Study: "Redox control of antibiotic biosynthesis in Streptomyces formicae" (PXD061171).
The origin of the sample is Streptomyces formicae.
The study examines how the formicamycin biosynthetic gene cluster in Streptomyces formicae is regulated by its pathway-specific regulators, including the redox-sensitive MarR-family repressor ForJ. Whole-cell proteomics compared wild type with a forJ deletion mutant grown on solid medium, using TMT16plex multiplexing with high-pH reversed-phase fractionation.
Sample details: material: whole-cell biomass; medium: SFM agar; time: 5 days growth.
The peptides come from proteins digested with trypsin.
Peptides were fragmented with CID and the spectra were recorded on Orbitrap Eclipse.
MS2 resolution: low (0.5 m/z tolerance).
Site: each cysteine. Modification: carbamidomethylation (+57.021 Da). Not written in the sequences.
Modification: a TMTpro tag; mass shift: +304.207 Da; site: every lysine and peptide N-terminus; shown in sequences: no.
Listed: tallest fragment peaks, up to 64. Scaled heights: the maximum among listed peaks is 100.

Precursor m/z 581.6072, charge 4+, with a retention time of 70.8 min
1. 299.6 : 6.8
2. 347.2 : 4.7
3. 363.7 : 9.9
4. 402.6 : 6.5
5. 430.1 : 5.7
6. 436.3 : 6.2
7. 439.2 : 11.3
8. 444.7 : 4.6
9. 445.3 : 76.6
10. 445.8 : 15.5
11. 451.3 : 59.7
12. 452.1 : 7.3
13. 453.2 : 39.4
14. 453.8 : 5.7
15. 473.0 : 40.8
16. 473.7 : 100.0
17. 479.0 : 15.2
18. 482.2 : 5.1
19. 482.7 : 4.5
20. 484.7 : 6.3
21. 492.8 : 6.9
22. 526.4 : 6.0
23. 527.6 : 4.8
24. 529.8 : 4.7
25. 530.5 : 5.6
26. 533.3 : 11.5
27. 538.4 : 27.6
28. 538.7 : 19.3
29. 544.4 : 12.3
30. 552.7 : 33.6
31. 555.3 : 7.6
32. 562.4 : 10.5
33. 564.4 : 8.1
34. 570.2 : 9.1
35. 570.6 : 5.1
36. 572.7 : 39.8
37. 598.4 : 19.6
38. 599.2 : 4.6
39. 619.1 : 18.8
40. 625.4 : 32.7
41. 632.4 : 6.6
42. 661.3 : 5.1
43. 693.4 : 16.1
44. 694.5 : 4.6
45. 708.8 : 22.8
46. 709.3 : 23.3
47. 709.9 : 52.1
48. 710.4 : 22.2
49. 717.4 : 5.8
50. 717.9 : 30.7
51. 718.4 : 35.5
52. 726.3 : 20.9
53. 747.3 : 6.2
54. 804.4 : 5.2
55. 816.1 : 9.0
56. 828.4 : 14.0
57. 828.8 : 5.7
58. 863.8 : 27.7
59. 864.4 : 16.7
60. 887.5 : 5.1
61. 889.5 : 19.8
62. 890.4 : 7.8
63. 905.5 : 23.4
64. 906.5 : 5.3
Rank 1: DLVDGTPKPVLEK
P(correct): 0.99
Mods: only the fixed ones | Calculated monoisotopic mass: 2322.3980 Da | Matched intensity: 44% | Bonds covered: 8 of 12 | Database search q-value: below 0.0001 | Protein match: Large ribosomal subunit protein bL12 (rplL, A0A291QEC0) | Location: 93-105 | Taxon: Streptomyces formicae | Residues the ladder does not order: D1-L2, P7-K8, P9-V10, L11-E12
What each peak is: 451.3 (y1); 693.4 (y3); 889.5 (y5); 445.3 (y5^2); 709.9 (y7^2); 473.7 (y7^3); 533.3 (b2); 632.4 (b3); 747.3 (b4); 804.4 (b5); 905.5 (b6); 453.2 (b6^2); 718.4 (b8^2); 816.1 (b10^2); 562.4 (y2-H2O); 694.5 (y3 isotope); 890.4 (y5 isotope); 906.5 (b6 isotope)